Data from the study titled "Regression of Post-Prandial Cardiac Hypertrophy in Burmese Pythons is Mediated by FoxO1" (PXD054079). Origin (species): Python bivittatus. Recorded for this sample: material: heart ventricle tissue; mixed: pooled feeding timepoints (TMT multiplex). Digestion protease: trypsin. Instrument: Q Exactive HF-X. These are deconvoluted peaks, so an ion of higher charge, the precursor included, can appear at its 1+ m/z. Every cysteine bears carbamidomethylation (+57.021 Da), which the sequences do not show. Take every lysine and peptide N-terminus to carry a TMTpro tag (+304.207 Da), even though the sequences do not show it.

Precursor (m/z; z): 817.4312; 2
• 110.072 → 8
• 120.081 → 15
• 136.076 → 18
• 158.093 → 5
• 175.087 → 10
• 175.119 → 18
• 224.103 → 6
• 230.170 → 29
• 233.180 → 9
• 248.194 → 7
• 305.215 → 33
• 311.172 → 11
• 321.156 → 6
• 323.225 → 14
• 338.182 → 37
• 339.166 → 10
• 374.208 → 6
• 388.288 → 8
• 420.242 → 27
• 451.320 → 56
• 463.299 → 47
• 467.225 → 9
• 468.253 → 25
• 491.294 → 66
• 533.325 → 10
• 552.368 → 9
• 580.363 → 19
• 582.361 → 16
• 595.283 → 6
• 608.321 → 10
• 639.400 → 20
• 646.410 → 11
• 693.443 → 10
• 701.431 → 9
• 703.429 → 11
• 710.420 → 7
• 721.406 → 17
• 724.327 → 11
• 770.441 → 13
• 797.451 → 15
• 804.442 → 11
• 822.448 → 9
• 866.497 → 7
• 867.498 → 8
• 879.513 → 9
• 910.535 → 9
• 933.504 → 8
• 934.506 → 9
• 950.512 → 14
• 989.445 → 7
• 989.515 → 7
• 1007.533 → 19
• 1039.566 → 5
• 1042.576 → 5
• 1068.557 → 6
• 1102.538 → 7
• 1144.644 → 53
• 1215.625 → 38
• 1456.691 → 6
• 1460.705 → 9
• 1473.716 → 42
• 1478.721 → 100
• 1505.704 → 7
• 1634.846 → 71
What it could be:
1) DIIGYW[Oxidation]VEYR [40%]
Measured neutral mass: 1632.848 Da
Fragment matches: y2 at 338.182 | whole tag at 305.215 | b1 at 420.242 | imm. Y at 136.076 | y1 at 175.119 | b4 at 703.429 | b3 at 646.410 | b2 at 533.325 | y3 at 467.225 | b5 at 866.497 | y2-NH3 at 321.156 | y1-NH3 at 158.093